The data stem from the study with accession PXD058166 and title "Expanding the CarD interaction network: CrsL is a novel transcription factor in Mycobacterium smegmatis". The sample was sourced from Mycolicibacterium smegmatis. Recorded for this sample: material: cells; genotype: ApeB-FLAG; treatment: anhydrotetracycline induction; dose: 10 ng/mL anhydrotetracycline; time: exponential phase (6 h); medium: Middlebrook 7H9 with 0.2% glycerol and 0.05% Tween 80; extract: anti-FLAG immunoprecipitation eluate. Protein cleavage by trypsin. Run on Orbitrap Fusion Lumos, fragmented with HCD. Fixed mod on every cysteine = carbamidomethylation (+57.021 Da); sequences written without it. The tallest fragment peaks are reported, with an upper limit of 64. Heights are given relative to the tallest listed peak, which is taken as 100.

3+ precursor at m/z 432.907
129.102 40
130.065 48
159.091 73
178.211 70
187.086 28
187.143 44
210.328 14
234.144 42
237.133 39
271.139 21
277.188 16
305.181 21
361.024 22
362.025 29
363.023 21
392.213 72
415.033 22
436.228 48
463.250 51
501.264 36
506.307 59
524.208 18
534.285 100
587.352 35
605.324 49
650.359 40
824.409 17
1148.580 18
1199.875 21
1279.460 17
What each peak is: y1-H2O (129.102) | immonium W (159.091) | y2 (234.144) | b2 (237.133) | y3 (305.181) | y4 (392.213) | y5 (463.250) | b5 (506.307) | y6 (534.285) | y7 (605.324)
Possible sequences:
1. VHVGLWAAASASK - secure, 99%
Mods: none
Elemental formula: C59H93N17O16
Monoisotopic mass: 1295.6986 Da
Matched intensity: 48%
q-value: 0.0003
Measured neutral mass: 1295.699 Da
Order not shown by the fragments: V1-H2, V3-L5, S12-K13